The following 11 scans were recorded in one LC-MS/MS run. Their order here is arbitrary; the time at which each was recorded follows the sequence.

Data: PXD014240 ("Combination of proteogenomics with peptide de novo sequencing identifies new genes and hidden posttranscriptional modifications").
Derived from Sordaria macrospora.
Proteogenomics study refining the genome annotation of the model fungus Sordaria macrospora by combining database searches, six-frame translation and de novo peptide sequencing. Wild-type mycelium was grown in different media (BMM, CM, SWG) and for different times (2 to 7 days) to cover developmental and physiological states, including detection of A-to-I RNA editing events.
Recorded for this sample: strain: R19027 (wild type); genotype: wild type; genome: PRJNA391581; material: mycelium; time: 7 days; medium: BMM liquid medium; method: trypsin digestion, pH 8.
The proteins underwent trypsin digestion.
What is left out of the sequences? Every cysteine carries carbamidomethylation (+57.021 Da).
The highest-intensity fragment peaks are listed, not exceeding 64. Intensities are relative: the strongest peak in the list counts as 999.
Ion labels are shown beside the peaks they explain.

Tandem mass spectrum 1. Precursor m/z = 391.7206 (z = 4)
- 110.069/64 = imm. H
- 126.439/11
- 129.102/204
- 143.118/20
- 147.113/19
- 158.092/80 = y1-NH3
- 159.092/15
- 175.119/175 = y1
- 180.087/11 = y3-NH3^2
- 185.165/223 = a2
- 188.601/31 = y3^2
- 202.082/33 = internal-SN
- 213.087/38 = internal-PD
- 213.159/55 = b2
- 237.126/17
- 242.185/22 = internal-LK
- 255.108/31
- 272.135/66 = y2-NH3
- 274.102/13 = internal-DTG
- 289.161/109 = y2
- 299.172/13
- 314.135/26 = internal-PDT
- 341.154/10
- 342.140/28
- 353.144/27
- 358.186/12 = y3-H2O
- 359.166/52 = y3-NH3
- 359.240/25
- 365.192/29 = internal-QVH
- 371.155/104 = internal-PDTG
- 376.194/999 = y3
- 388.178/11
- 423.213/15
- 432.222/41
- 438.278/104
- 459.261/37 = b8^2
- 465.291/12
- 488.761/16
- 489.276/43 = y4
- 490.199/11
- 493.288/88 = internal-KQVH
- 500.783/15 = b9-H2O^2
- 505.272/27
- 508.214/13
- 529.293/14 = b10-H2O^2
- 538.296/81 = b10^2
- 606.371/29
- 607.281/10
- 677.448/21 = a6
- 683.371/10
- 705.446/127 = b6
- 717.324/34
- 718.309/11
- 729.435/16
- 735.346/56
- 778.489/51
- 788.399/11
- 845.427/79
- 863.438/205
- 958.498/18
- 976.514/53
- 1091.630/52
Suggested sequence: VLKQVHPDTGISNR, 98%
Recorded at 10.5 min

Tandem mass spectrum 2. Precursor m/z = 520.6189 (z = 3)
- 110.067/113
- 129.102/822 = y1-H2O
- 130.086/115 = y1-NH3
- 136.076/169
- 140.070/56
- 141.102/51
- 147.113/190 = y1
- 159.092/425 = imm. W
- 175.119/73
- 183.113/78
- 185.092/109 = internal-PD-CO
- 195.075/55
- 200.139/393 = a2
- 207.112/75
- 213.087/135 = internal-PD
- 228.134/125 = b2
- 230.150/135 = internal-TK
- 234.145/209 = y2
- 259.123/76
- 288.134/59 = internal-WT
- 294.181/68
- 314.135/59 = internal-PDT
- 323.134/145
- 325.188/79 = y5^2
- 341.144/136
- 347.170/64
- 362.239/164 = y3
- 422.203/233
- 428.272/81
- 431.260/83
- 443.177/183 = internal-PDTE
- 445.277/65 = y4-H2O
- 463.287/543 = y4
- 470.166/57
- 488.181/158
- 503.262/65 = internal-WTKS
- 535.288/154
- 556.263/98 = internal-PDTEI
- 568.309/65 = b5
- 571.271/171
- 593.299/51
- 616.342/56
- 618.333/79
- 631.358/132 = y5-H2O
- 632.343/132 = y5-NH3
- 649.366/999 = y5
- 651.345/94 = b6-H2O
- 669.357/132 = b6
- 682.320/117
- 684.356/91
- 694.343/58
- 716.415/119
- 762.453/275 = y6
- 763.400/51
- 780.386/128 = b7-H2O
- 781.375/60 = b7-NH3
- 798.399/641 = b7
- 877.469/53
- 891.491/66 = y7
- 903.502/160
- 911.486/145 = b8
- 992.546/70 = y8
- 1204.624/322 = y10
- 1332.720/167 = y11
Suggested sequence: NLKPDTEIWTKSK, 99%
Recorded at 23.5 min

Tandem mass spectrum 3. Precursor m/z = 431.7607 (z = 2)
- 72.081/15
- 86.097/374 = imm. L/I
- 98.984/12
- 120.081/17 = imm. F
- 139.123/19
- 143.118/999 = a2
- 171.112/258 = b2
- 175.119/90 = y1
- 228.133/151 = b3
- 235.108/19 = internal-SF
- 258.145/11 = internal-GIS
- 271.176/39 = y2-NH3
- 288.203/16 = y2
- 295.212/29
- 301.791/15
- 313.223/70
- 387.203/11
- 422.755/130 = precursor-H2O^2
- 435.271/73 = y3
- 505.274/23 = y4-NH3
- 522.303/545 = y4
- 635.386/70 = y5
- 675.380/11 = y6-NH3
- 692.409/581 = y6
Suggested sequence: GLGISFLR, 99%
Recorded at 58.4 min

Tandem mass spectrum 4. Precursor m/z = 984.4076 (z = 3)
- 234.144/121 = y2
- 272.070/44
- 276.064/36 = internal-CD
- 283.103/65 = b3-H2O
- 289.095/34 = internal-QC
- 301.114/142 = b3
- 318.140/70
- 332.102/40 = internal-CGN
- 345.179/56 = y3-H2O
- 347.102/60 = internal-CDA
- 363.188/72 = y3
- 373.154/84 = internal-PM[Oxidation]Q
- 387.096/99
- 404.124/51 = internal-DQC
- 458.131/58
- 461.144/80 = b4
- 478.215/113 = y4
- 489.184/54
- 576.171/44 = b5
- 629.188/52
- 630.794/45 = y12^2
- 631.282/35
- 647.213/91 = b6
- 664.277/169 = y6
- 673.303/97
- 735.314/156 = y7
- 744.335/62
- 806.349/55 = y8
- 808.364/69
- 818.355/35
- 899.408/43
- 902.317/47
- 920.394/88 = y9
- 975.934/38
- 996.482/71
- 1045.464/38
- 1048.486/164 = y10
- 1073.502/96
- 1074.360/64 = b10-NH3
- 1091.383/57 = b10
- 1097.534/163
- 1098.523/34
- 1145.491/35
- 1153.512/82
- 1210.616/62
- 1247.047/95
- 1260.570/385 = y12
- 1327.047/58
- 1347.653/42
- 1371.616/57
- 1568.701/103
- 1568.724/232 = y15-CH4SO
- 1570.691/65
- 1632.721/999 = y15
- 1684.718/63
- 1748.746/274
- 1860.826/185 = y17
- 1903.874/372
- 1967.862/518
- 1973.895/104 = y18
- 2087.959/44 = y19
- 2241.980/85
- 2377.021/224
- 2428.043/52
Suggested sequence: GDQCDACGNLLDPM[Oxidation]QPDKNAAGEDESK, 99%
Recorded at 35.0 min

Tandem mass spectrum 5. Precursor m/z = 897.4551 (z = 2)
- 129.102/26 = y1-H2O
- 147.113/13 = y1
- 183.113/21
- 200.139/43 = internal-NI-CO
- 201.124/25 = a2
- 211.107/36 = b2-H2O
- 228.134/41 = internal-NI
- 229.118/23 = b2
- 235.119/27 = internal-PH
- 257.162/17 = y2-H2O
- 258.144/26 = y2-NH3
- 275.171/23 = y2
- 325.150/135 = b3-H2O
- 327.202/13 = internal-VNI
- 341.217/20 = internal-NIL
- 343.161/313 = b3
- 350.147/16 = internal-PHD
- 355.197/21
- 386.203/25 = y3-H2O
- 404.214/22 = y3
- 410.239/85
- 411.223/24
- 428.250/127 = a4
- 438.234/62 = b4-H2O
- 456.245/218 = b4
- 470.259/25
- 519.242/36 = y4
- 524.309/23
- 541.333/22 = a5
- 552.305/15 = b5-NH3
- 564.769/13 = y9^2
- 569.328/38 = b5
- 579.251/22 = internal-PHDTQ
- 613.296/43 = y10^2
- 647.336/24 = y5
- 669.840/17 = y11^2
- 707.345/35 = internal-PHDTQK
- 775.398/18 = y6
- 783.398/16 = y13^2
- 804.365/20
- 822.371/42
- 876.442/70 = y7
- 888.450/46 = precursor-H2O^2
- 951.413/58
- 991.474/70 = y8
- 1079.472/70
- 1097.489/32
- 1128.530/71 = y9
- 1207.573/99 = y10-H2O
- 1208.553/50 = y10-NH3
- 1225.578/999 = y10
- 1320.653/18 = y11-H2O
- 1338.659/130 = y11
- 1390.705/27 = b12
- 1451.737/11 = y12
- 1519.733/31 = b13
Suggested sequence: EVNILPHDTQKDEQK, 99%
Recorded at 18.5 min

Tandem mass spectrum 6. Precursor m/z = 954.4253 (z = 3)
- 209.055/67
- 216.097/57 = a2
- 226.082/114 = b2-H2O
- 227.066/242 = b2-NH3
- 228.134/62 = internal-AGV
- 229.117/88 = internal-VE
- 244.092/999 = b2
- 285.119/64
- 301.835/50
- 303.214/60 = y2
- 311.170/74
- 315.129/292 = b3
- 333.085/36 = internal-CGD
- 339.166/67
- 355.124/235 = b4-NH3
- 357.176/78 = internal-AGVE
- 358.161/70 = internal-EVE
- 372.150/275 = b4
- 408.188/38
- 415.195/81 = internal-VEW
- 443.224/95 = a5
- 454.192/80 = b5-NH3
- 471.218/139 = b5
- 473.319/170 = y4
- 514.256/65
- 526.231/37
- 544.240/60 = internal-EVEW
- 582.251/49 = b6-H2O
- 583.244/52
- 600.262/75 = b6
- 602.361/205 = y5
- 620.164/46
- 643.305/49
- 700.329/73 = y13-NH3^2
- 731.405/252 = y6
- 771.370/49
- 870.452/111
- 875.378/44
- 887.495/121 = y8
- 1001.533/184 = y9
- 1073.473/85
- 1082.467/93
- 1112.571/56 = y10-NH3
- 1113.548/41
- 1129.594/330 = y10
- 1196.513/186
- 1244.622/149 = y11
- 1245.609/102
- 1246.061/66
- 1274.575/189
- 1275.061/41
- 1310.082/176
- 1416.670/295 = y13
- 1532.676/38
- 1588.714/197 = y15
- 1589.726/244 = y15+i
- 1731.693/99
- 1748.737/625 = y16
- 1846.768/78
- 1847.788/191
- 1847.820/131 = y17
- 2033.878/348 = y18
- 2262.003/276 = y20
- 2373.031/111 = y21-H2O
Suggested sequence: DQAGVEVEWVCGDGDDQNGVEEGLKR, 99%
Recorded at 57.9 min

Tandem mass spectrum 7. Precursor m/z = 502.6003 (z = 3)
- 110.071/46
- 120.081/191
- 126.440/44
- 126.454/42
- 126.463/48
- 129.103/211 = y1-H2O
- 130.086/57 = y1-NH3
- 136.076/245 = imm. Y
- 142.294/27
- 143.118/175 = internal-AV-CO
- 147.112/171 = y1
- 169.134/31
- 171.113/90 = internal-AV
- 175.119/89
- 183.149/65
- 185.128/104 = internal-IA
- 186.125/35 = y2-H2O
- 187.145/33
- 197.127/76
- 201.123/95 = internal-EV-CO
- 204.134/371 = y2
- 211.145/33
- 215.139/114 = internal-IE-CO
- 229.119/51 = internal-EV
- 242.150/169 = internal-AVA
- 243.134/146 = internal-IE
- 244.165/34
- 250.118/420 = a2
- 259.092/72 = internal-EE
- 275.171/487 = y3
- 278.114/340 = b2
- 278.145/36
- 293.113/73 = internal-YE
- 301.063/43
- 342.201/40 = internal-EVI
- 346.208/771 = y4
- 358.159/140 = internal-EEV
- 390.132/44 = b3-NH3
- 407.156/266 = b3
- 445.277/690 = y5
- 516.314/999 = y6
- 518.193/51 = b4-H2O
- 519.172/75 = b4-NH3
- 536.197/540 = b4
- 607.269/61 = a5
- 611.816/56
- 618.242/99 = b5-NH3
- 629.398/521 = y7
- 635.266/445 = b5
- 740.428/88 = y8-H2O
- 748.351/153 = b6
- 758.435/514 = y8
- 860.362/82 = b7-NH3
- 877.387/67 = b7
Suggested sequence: NYEEVIEIAVAAGK, 99%
Recorded at 74.0 min

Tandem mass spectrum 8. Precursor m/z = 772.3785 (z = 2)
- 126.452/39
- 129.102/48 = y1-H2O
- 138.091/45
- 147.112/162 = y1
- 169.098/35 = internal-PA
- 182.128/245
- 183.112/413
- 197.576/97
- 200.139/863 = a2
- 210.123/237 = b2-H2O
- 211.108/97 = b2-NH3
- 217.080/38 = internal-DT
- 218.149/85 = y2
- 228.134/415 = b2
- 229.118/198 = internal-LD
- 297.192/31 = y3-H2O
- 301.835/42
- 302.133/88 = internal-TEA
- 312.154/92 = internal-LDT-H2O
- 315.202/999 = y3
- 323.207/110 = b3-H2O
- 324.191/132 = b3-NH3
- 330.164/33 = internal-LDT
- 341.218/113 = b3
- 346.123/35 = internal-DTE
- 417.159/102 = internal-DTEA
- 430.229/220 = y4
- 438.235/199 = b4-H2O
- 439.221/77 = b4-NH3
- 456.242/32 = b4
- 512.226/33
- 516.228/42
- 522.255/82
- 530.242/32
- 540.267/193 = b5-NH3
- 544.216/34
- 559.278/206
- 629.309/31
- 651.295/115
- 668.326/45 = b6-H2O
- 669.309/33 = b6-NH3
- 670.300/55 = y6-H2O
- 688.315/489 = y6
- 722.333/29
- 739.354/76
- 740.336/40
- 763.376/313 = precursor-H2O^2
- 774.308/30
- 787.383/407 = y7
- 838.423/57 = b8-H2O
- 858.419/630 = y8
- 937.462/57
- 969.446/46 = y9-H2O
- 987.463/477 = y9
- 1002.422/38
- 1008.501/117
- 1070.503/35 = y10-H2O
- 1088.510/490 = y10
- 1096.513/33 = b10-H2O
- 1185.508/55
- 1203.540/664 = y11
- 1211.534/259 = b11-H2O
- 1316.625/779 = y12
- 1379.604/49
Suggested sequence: QVLDTEAVEEDPAK, 99%
Recorded at 36.0 min

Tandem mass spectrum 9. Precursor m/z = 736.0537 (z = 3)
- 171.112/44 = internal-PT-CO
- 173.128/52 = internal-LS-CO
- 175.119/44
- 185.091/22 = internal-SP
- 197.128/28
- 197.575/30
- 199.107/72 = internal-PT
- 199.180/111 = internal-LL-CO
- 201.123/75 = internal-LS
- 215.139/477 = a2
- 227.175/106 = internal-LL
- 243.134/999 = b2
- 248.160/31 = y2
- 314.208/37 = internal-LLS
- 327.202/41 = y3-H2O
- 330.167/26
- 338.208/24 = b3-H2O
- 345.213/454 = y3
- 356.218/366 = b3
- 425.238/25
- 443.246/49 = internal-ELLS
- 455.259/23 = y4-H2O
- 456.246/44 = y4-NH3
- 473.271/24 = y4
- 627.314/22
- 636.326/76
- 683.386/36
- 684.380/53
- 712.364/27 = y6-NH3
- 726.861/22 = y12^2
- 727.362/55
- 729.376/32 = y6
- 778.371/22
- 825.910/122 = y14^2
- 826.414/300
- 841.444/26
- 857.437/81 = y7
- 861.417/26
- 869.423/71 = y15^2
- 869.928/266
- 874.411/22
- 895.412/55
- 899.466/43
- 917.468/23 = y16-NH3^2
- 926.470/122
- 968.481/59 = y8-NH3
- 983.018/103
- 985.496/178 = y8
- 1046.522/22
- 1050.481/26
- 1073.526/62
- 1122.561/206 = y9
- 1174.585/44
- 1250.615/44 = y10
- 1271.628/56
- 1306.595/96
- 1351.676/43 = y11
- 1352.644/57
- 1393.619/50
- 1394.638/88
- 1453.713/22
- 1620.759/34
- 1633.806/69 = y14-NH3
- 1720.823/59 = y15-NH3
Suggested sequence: LELLSPTTTQHQQQQQPTK, 99%
Recorded at 31.7 min

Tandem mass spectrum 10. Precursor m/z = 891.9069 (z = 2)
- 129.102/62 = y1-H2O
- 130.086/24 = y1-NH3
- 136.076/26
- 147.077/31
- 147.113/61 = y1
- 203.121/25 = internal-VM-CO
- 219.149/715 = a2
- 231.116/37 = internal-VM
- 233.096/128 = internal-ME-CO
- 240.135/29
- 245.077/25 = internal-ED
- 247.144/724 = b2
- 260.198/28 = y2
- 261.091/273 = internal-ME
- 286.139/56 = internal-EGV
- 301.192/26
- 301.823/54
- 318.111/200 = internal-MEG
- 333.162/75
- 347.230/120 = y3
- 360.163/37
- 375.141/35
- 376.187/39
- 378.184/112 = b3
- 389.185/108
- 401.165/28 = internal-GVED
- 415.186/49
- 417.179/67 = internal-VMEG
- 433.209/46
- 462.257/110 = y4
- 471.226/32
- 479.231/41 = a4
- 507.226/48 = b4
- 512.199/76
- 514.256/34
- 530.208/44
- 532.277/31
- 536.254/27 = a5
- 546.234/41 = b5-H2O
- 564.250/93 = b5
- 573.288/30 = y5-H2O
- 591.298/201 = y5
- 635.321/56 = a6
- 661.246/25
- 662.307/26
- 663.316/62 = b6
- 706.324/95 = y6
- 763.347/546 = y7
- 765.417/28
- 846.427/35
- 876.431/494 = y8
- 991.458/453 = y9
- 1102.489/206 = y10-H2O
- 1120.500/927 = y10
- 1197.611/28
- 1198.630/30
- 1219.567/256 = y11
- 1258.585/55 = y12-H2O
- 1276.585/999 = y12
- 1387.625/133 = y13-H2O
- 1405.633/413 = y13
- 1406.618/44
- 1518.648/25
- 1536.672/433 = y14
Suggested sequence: FVMEGVEDLGDEDSLK, 99%
Recorded at 64.7 min

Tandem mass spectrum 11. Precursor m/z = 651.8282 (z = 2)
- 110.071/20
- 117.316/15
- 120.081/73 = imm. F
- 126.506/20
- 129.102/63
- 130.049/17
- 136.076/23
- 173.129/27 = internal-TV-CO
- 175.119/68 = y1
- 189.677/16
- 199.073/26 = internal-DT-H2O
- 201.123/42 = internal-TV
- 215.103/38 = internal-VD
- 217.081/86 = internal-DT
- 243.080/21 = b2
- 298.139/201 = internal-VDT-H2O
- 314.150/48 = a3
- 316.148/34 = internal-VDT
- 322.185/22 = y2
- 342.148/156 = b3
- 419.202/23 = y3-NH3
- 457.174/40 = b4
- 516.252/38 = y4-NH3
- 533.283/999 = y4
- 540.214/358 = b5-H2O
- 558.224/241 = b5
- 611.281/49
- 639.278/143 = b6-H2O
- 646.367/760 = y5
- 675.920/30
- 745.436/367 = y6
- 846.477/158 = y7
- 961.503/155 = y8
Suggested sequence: [Gln->pyro-Glu]-QMVDTVLPNFR, 99%
Recorded at 85.4 min